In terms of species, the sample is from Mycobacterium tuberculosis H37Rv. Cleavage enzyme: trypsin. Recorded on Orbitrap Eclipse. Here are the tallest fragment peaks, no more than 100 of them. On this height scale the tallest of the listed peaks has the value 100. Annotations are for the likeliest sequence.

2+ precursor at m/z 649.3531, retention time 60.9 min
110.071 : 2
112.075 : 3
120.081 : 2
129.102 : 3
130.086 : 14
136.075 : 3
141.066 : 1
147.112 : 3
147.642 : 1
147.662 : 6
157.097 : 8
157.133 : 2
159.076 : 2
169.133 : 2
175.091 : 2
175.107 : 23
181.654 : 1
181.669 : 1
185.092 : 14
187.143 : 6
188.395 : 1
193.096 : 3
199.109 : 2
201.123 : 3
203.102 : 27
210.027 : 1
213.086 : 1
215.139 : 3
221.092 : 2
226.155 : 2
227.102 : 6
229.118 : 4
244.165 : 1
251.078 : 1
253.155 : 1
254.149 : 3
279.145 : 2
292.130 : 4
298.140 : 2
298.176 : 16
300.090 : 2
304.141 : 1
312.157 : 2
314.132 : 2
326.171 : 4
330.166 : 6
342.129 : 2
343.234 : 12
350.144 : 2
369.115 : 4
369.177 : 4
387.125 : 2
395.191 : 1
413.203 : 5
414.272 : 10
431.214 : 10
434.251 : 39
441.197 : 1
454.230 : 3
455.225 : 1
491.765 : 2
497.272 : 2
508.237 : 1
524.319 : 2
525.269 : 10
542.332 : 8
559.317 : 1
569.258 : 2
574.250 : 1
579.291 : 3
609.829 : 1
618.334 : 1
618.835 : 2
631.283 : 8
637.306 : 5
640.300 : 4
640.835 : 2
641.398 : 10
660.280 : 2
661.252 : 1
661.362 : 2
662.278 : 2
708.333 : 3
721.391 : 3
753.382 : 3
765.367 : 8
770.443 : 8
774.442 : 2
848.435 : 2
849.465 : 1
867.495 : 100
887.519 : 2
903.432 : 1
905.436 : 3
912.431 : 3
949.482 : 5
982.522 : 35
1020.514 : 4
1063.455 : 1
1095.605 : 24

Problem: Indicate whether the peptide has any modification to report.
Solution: No.

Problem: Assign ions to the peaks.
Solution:
y1	147.112
y3	343.234
y4	414.272
y5	542.332
y6	641.398
y7	770.443
y8	867.495
y8^2	434.251
y9	982.522
y9^2	491.765
y10	1095.605
b2	203.102
b4	431.214
y1-H2O	129.102
y1-NH3	130.086
b2-H2O	185.092
b3-H2O	298.176
b4-H2O	413.203
a2	175.107
prec-NH3^2	640.835
internal TL-CO	187.143
internal PE-CO	199.109
internal LD-CO	201.123
internal DP	213.086
internal TL	215.139
internal PE	227.102
internal LD	229.118
internal TLD-H2O	312.157
internal LDP	326.171
internal TLD	330.166
internal DPE	342.129
internal DPEV	441.197
internal PEVQ	454.230
internal PEVQA	525.269

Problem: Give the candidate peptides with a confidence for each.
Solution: TTLDPEVQAPVK (confident, 99%)